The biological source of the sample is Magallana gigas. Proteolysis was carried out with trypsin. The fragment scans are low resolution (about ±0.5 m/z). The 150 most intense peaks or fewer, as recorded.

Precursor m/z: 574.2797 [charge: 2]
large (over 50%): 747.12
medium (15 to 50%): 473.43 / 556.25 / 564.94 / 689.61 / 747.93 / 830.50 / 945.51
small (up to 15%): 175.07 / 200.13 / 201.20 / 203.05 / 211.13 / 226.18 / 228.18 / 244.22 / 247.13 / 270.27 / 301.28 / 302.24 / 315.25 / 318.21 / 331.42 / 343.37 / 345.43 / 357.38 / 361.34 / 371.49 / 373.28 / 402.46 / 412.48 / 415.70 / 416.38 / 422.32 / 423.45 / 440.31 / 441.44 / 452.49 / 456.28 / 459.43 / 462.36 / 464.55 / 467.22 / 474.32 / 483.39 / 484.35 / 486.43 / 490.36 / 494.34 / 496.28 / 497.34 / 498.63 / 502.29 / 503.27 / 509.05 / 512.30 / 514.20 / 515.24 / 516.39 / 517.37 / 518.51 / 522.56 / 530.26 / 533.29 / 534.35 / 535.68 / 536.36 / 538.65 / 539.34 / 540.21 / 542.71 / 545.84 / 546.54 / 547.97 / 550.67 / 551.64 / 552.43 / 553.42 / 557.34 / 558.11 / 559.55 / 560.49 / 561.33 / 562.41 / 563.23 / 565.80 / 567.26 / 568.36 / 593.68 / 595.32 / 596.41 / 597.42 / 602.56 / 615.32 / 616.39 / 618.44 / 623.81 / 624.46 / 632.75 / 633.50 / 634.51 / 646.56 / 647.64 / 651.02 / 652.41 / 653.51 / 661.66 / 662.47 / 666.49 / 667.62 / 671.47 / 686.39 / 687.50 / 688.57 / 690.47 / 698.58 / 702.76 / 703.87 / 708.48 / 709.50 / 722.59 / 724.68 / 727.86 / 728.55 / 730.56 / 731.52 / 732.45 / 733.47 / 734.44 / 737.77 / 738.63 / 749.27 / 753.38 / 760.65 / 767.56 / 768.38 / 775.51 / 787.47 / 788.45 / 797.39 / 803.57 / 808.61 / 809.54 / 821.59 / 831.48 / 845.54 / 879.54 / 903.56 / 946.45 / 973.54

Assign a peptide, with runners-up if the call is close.
AMDPSIATWR
ID confidence: firm, 99%

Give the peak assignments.
203.05 b2, 318.21 b3, 361.34 y2, 415.70 y7++, 462.36 y3, 473.43 y8++, 502.29 b5, 503.27 b5 isotope, 533.29 y4, 534.35 y4 isotope, 615.32 b6, 616.39 b6 isotope, 686.39 b7, 687.50 b7 isotope, 787.47 b8, 788.45 b8 isotope, 830.50 y7, 831.48 y7 isotope, 945.51 y8, 946.45 y8 isotope

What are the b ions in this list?
b2, b3, b5, b6, b7 and b8.

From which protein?
Cadherin domain-containing protein (A0A8W8LX26), residues 1469 to 1478; number of other genes with the same peptide: 3.

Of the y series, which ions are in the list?
y2, y3, y4, y7 and y8.